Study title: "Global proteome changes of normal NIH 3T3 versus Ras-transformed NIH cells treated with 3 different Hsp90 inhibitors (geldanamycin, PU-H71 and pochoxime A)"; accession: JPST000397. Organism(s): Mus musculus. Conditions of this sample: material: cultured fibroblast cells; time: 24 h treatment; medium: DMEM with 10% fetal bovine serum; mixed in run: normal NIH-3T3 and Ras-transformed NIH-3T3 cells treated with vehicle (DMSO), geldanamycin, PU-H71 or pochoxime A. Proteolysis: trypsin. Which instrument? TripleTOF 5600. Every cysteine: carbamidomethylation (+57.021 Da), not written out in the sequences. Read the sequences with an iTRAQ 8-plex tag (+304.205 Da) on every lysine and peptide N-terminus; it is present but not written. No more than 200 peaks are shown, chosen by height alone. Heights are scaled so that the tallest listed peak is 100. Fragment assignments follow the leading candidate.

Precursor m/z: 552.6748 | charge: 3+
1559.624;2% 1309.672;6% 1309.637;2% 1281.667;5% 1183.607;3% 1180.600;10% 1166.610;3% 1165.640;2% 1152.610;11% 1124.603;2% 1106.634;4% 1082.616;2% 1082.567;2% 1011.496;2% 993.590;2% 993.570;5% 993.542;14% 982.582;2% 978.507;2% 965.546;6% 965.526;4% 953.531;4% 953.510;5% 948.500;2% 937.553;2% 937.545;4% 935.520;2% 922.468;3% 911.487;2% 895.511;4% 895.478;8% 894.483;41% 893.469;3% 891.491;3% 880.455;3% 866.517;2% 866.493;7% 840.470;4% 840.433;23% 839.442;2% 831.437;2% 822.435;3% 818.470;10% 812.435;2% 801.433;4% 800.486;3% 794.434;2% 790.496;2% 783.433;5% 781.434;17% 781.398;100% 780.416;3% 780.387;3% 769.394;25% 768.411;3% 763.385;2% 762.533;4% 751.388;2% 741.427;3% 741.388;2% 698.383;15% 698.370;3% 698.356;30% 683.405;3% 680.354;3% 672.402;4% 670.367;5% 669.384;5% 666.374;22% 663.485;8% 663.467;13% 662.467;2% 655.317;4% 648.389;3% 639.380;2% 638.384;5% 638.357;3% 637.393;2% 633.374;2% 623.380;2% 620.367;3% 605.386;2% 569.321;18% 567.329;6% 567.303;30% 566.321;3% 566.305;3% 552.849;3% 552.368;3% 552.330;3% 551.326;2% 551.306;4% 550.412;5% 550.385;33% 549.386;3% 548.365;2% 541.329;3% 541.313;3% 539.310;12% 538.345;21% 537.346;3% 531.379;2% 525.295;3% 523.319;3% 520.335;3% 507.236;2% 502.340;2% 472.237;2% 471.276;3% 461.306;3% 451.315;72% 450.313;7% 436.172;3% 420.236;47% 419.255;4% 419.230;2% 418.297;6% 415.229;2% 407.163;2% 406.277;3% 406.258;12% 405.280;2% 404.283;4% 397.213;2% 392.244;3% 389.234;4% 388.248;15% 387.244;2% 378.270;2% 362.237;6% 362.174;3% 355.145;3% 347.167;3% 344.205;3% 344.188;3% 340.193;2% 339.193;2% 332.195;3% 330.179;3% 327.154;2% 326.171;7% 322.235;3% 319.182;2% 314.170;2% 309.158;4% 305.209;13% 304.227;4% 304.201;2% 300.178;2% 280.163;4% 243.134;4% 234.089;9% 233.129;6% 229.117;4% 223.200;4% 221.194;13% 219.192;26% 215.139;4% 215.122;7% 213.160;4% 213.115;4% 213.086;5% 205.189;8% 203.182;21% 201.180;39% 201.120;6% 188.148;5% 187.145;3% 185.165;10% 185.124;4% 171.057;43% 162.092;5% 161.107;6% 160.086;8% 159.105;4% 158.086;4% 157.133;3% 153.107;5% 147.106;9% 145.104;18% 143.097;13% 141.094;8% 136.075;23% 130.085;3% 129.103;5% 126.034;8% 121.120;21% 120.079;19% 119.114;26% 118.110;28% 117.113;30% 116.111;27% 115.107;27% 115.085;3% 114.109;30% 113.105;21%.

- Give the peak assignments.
  113.105 is reporter; 114.109 is reporter; 115.107 is reporter; 116.111 is reporter; 117.113 is reporter; 118.110 is reporter; 119.114 is reporter; 121.120 is reporter; 305.209 is cleaved tag; 392.244 is a1; 420.236 is b1; 451.315 is y1; 539.310 is a2; 550.385 is y2; 567.303 is b2; 638.384 is a3; 663.467 is y3; 666.374 is b3; 762.533 is y4; 763.385 is b4-18; 781.398 is b4; 866.493 is a5; 894.483 is b5; 993.542 is b6; 1106.634 is b7

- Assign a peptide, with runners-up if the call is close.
  - DFVDLVLVK	99%